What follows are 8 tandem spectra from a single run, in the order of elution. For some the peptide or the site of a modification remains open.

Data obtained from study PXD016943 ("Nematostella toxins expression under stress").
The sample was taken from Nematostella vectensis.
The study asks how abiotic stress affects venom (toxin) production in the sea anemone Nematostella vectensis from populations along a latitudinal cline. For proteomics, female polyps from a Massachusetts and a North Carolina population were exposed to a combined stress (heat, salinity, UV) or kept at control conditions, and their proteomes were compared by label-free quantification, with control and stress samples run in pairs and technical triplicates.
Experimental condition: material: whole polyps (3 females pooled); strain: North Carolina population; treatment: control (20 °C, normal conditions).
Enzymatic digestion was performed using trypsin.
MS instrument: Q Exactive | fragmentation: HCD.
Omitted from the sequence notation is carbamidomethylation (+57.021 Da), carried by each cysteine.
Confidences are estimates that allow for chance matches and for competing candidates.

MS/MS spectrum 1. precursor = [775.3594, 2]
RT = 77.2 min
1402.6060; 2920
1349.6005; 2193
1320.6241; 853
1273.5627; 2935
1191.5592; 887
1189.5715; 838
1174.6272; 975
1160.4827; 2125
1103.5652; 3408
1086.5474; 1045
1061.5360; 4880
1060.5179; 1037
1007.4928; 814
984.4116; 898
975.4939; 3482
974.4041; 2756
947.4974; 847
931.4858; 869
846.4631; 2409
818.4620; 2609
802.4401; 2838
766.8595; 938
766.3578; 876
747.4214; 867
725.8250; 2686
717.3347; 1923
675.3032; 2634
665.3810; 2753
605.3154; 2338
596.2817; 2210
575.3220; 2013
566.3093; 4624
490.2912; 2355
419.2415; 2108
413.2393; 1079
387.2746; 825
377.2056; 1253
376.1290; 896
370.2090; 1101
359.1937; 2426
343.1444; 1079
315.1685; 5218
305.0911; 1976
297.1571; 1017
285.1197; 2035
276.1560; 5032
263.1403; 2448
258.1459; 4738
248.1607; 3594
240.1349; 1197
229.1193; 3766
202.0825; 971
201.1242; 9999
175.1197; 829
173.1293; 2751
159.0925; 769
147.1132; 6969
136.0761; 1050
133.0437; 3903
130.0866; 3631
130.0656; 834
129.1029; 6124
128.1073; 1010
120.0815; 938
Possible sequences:
- DLEGQCRDWLEK at M+1 [0.90]
Peaks accounted for:
mz,ion
129.1029,y1-H2O
130.0866,y1-NH3
133.0437,immonium C(cam)
147.1132,y1
159.0925,immonium W
201.1242,a2
229.1193,b2
258.1459,y2-H2O
276.1560,y2
575.3220,y4
596.2817,y9^2
766.3578,precursor-NH3^2
766.8595,precursor-NH3^2 13C
974.4041,b8
1160.4827,b9
1191.5592,y9
1273.5627,b10
1402.6060,b11

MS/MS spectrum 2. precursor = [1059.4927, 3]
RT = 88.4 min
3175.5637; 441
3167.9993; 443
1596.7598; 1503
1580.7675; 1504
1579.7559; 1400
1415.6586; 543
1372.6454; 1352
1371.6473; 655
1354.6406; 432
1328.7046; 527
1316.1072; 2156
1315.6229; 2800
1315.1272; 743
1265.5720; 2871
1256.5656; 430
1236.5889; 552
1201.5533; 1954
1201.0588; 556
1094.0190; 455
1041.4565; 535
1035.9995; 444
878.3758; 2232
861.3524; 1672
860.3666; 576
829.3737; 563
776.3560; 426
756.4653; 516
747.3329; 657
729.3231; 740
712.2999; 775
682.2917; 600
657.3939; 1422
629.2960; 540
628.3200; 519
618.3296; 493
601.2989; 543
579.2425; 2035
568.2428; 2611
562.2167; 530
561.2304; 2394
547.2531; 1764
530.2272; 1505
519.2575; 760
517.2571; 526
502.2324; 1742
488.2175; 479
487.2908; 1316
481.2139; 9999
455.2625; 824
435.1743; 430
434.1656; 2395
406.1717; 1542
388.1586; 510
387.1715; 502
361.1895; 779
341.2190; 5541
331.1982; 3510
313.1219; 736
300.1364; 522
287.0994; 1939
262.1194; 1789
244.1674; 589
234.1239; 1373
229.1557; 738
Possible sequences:
- GDNFLVETNDGQEVEINKNDTEQMNPPK at M+1 [0.90]
Peaks accounted for:
mz,ion
244.1674,y2
287.0994,b3
341.2190,y3
406.1717,a4
434.1656,b4
455.2625,y4
519.2575,a5
530.2272,b5-NH3
547.2531,b5
628.3200,b6-H2O
629.2960,b6-NH3
1035.9995,y18^2
1041.4565,y9-H2O
1201.0588,y21^2
1201.5533,y21^2 13C
1256.5656,y22-H2O^2
1265.5720,y22^2
1315.1272,y23^2
1315.6229,y23^2 13C
1371.6473,y24^2
1415.6586,y12

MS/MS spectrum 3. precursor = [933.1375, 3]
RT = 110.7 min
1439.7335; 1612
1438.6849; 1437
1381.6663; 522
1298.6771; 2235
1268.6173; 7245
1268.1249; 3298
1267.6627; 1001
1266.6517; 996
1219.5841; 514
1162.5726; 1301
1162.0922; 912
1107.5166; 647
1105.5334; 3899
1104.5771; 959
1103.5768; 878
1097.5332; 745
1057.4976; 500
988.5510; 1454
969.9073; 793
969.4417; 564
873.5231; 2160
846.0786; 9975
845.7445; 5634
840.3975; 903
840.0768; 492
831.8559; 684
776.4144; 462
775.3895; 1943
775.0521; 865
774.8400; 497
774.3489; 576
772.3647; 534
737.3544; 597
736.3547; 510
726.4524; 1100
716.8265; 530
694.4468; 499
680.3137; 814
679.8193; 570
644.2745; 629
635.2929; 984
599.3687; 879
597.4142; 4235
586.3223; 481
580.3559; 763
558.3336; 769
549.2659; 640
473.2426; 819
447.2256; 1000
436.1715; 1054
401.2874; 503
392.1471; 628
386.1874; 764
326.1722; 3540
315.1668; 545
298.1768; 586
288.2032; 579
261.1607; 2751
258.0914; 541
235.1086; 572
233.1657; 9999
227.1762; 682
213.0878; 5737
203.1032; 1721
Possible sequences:
- FLPDLPCKEEKGDYDDFEPVLLR at M+2 [0.99]
Peaks accounted for:
mz,ion
233.1657,a2
261.1607,b2
288.2032,y2
315.1668,internal-EKG
326.1722,internal-LPD
386.1874,internal-PCK
392.1471,internal-DFE
401.2874,y3
473.2426,b4
558.3336,a5
586.3223,b5
597.4142,y5
644.2745,internal-PCKEE
726.4524,y6
772.3647,internal-PCKEEK
775.3895,y13-NH3^2
845.7445,y21^3
846.0786,y21^3 13C
873.5231,y7
988.5510,y8
1103.5768,y9
1104.5771,y9 13C
1105.5334,y18^2
1219.5841,y20^2
1266.6517,y10
1267.6627,y10 13C
1268.1249,y21^2
1268.6173,y21^2 13C
1381.6663,y11
1438.6849,y12

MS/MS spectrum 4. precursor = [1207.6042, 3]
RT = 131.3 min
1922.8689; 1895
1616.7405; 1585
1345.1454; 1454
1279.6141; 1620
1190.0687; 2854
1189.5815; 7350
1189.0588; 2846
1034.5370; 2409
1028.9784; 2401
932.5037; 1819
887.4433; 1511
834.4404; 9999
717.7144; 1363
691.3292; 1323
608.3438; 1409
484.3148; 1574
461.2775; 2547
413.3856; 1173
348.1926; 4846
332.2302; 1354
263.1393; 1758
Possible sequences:
- LLKEGYEVLYLIEPVDEYCMQSLPEFEGKK at M+1 [0.80]
- LLKEGYEVLYLIEPVDEYCMQ[+0.9840]SLPEFEGKK [0.10]
A deamidated peptide is hard to tell from a heavier isotope of the unmodified one.
Peaks accounted for (first sequence):
mz,ion
332.2302,y3
461.2775,y4
484.3148,b4
608.3438,y5
834.4404,y7
932.5037,b8
1028.9784,y17^2
1034.5370,y9
1279.6141,y21-NH3^2
1616.7405,y13

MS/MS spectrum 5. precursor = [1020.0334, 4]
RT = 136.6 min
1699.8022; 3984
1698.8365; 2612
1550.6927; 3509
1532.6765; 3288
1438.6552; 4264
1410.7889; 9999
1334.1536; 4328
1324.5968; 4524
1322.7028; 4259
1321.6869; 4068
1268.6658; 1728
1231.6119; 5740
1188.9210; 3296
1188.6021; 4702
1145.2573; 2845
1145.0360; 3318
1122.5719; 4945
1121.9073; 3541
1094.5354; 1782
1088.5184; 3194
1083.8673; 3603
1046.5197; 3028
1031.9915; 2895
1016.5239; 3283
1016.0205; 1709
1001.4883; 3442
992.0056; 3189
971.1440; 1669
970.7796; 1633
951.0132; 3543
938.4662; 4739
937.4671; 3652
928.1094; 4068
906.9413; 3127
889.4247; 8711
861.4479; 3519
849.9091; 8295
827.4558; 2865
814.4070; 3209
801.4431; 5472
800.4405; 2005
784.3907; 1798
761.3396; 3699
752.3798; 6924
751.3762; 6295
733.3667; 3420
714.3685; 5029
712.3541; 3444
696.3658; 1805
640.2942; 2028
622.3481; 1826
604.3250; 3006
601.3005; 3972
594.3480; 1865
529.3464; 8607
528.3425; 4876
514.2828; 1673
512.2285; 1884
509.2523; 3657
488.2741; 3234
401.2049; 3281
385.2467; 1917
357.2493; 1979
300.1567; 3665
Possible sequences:
- ISALEEALLNLKDPQHQIVQDVLNDFDKQCSPNQR at M+1 [0.90]
Peaks accounted for:
mz,ion
357.2493,a4
385.2467,b4
401.2049,internal-SALE
509.2523,y8^2
514.2828,b5
601.3005,y5
604.3250,internal-PQHQI
640.2942,y10^2
696.3658,b7-H2O
714.3685,b7
761.3396,y6
814.4070,y20^3
827.4558,b8
889.4247,y22^3
951.0132,b17^2
1031.9915,y17^2
1083.8673,y27^3
1088.5184,y18^2
1145.2573,y29^3
1410.7889,b13

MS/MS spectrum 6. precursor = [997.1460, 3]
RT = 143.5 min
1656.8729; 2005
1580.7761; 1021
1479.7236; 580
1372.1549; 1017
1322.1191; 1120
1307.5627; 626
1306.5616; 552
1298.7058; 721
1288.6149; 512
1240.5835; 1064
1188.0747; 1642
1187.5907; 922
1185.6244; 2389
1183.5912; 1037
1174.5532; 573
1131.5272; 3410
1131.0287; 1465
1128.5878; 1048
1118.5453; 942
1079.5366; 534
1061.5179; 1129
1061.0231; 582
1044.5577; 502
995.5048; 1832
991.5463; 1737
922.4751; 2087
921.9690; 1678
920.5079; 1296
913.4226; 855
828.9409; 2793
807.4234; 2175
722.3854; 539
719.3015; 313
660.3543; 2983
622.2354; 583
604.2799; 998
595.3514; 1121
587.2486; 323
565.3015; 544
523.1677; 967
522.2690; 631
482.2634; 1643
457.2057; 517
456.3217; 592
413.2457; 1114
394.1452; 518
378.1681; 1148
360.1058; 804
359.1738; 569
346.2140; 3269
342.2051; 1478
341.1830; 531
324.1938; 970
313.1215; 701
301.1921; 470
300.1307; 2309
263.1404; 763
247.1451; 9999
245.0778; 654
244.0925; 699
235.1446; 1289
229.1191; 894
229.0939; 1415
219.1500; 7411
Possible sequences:
- FVVYDEDMFGEPNFIGHAIFPMGSLR at M+1 [0.99]
Peaks accounted for:
mz,ion
219.1500,a2
235.1446,internal-VY-CO
245.0778,internal-DE
247.1451,b2
263.1404,internal-VY
346.2140,b3
359.1738,internal-PNF
360.1058,internal-DED
378.1681,internal-VYD
394.1452,internal-DMF
523.1677,internal-YDED
660.3543,y6
807.4234,y7
828.9409,y15^2
920.5079,y8
921.9690,y17^2
922.4751,y17^2 13C
991.5463,y9
995.5048,y18^2
1061.0231,y19^2
1061.5179,y19^2 13C
1118.5453,y20^2
1128.5878,y10
1174.5532,y21-NH3^2
1185.6244,y11
1240.5835,y22^2
1298.7058,y12
1322.1191,y23^2
1656.8729,y15

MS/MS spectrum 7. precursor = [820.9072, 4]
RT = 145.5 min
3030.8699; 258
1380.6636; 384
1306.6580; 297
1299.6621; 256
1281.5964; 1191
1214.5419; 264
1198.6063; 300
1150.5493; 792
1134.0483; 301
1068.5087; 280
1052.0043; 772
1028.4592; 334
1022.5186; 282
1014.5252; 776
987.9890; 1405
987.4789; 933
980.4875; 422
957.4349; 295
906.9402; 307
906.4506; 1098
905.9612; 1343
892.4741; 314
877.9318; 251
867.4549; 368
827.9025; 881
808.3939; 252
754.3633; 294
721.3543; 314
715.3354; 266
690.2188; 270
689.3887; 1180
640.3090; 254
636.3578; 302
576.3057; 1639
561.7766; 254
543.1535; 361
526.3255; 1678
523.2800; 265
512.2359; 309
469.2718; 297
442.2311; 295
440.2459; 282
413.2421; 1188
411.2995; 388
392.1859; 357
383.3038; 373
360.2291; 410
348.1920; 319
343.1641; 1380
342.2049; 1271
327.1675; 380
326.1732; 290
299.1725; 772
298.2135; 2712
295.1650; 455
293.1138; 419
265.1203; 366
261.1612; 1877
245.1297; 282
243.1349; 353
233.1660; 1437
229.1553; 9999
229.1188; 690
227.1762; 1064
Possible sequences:
- NKPGLEDLFYEYGVDVLLWAHEHSYER at M+1 [0.90]
Peaks accounted for:
mz,ion
754.3633,b7
827.9025,y13^2
867.4549,b8
905.9612,y15^2
957.4349,y7
987.4789,y16^2
987.9890,y16^2 13C
1014.5252,b9
1028.4592,y8
1052.0043,y17^2
1214.5419,y9

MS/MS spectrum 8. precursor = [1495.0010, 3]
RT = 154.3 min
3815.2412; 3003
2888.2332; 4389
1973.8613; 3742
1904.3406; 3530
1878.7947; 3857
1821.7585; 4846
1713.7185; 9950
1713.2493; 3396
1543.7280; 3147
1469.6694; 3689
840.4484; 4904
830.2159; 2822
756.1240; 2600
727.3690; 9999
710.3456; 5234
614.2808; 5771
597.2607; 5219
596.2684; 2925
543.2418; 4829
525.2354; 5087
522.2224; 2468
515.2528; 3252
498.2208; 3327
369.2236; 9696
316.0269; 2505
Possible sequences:
- EGENIAIISEPTCEEALSMWMDEFIDYKDEGYCANPPR at M+3 [0.60]
Peaks accounted for:
mz,ion
369.2236,y3
522.2224,internal-DYKD
525.2354,b5-H2O
543.2418,b5
596.2684,b6-H2O
597.2607,b6-NH3
614.2808,b6
710.3456,b7-NH3
727.3690,b7
840.4484,b8
1469.6694,y12
1973.8613,y16